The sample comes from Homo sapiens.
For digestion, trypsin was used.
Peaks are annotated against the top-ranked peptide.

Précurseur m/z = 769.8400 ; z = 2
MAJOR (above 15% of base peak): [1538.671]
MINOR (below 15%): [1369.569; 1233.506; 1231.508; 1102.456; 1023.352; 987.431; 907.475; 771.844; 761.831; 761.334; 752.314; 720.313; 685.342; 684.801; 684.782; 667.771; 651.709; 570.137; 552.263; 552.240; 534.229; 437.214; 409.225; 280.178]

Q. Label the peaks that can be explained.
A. 987.43 (y7) | 1102.46 (y8 +D) | 1231.51 (y9 +E) | 684.78 (y10++ +H) | 720.31 (y11++ +A) | 437.21 (b4) | 552.24 (b5 +D) | 1023.35 (b8 +PMY(ph)) | 534.23 (b5-H2O) | 280.18 (a3) | 761.33 (precursor-NH3++) | 1538.67 (precursor)

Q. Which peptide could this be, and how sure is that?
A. VAHEDPMY(ph)DIIR, near certain

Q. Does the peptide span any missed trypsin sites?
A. No site was missed.

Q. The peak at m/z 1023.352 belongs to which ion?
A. m/z 1023.352 represents b8, namely the first 8 residues (VAHEDPMY), charge 1+.